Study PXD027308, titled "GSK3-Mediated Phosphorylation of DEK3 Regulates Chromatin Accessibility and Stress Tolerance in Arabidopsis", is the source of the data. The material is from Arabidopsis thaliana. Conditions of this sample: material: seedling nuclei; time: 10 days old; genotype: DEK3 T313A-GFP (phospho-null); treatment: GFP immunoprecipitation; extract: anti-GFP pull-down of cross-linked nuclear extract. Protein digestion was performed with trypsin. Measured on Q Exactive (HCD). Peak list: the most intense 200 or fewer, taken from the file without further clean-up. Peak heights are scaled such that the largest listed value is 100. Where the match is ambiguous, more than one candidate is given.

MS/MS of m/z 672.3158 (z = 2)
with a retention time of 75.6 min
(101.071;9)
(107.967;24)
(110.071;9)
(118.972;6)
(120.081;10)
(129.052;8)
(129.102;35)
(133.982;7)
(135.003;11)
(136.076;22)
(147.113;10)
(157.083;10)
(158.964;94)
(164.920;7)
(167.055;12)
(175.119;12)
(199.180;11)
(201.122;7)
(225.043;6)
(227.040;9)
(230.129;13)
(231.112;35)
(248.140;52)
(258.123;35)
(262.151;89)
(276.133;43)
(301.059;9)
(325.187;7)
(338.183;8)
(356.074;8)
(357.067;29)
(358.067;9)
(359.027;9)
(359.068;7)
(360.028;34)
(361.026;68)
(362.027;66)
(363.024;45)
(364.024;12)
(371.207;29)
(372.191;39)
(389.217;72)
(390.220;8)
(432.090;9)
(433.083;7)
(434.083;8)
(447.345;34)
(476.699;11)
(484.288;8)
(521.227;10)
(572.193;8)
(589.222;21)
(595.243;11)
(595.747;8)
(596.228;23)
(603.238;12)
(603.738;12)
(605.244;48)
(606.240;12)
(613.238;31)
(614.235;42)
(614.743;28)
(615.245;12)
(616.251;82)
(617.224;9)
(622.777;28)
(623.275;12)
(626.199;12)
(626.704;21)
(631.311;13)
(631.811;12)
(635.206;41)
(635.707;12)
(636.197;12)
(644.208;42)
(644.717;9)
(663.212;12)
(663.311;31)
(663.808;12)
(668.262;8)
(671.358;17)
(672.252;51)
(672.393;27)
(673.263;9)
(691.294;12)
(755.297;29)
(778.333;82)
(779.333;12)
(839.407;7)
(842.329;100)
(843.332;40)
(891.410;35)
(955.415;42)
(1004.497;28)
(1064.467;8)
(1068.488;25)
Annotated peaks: 175.119 (y1+ +R), 262.151 (y2+ +S), 521.227 (y5+ +SGD), 668.262 (y6+ +M(+15.99)), 755.297 (y7+ +S), 842.329 (y8+ +S), 955.415 (y9+ +I), 1068.488 (y10+ +L), 276.133 (b2+ +QF), 389.217 (b3+ +L), 691.294 (y7-CH4SO+), 778.333 (y8-CH4SO+), 891.410 (y9-CH4SO+), 1004.497 (y10-CH4SO+), 258.123 (b2-H2O+), 371.207 (b3-H2O+), 372.191 (b3-NH3+), 484.288 (b4-H2O+), 1064.467 (b10-H2O+), 101.071 (a1+), 248.140 (a2+), 663.311 (parent-H2O++), 120.081 (F immonium), 390.220 (b3+ iso1), 663.808 (parent-H2O++ iso1), 779.333 (y8-CH4SO+ iso1), 843.332 (y8+ iso1)
Interpretation: QFLISSM(+15.99)SGDSR (0.99)
Chemical formula: C55H90N16O21S | Share of listed intensity explained: 38% | Observed mass: 1342.617 Da | Residues whose order the peaks leave open: Q1-F2, S8-D10